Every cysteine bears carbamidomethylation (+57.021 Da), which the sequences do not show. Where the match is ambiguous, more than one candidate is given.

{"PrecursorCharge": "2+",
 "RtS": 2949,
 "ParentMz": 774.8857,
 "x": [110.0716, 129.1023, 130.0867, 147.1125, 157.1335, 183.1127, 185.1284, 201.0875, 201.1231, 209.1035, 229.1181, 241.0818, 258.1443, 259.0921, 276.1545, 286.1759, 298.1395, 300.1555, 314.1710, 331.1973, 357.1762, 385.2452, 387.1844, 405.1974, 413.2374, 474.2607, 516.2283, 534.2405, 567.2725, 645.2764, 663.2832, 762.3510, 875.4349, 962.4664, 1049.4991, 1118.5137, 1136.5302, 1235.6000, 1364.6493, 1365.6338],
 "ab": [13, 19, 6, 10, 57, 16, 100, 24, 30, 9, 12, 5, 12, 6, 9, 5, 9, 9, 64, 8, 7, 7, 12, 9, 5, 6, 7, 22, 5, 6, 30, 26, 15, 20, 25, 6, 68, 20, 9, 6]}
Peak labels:
ion	m/z
b2	185.1284
y10	1136.5302
b3	314.1710
a2	157.1335
int SL	201.1231
y5	663.2832
y6	762.3510
y9	1049.4991
int AE	201.0875
y4	534.2405
y11	1235.6000
y8	962.4664
y1-H2O	129.1023
int SL-H2O	183.1127
y7	875.4349
int EV	229.1181
y2-H2O	258.1443
y3-H2O	387.1844
y1	147.1125
int AEV	300.1555
y2	276.1545
y12	1364.6493
y3	405.1974
y4-H2O	516.2283
a4	385.2452
int EE	259.0921
y5-H2O	645.2764
y10-H2O	1118.5137
y1-NH3	130.0867
a3	286.1759
int EE-H2O	241.0818
b4	413.2374
Rank 1: LAEVSSSLVEEEEK
Confidence: 99%
Modified residues: none; Elemental formula: C65H109N15O28; Theoretical neutral mass: 1547.7566 Da; Precursor mass error: +0.1 ppm; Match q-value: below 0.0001; Precursor neutral mass: 1547.757 Da; Residues the ladder does not order: L1-A2

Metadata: Origin (species): Dreissena polymorpha. enzyme=trypsin. The instrument was Q Exactive.